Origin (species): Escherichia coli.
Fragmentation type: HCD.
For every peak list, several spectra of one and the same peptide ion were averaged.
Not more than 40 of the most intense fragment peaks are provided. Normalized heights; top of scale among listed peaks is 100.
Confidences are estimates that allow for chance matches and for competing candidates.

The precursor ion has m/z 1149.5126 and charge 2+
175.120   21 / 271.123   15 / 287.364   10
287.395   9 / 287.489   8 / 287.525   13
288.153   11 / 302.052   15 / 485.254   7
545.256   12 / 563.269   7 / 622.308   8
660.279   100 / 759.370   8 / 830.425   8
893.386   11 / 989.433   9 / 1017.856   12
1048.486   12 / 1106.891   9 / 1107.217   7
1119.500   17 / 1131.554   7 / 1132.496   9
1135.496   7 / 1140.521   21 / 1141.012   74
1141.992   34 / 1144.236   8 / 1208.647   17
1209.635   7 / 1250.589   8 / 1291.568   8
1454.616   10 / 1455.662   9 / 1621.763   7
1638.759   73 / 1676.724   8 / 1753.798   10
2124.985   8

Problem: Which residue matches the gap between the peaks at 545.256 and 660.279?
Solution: They sit 115.023 apart, and that matches aspartate (D) (residue mass 115.027).

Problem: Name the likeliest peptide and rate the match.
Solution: MRQEDAIYGGEMSAHHYFR, probability 99%

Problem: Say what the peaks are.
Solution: y1 = 175.12, y3 = 485.25, y4 = 622.31, y5 = 759.37, y6 = 830.43, y8 = 1048.49, y11 = 1291.57, y12 = 1454.62, y14 = 1638.76, y15 = 1753.80, b2 = 288.15, b4 = 545.26, b5 = 660.28, b15 = 1676.72, y14-NH3 = 1621.76, b2-NH3 = 271.12, b8-H2O = 989.43, parent-H2O++ = 1140.52, parent-NH3++ = 1141.01

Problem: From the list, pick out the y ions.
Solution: y1, y3, y4, y5, y6, y8, y11, y12, y14 and y15.